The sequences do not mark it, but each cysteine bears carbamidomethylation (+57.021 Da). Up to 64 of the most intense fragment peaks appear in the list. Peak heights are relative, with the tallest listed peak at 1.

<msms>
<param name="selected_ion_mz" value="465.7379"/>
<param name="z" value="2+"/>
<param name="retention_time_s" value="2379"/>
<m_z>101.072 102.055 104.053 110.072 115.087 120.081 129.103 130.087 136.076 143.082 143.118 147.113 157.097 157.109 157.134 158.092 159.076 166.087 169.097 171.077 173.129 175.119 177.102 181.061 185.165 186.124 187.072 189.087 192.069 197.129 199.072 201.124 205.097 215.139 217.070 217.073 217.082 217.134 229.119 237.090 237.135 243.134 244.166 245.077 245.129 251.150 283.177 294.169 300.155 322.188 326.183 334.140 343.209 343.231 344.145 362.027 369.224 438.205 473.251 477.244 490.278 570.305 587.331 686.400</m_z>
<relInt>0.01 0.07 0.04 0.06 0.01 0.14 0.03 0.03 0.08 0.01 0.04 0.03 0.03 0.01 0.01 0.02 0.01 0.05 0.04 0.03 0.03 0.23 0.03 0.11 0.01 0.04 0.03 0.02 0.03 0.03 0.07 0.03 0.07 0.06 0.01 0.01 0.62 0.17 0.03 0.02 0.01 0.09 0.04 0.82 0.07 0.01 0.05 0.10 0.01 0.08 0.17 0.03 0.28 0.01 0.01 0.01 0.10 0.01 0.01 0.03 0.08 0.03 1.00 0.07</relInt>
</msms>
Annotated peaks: Imm-E (102.055), Imm-F (120.081), y1-H2O (157.109), y1-NH3 (158.092), PA internal (169.097), y1 (175.119), VP internal (197.129), EV-CO internal (201.124), a2 (217.082), PF-CO internal (217.134), EV internal (229.119), b2 (245.077), PF internal (245.129), y5^2+ (294.169), y3-NH3 (326.183), y3 (343.209), b3 (344.145), y4-NH3 (473.251), y4 (490.278), y5-NH3 (570.305), y5 (587.331), y6 (686.400)
Best match: DEVPFPAR
Probability: 98%
Close rivals: none
Formula: C42H63N11O13; Explained intensity: 73%; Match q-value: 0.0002; Protein match: Membrane protein MLC1 (MLC1, Q15049); Residues: 186-193; Observed mass: 929.461 Da; Specificity: one end was not made by the enzyme

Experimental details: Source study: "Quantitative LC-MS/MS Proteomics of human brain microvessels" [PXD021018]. Species: Homo sapiens. Experimental condition: material: brain microvessels; extract: tryptic peptides (FASP). Peptides were generated by digestion with trypsin. Note that the data were acquired on Q Exactive HF with HCD fragmentation.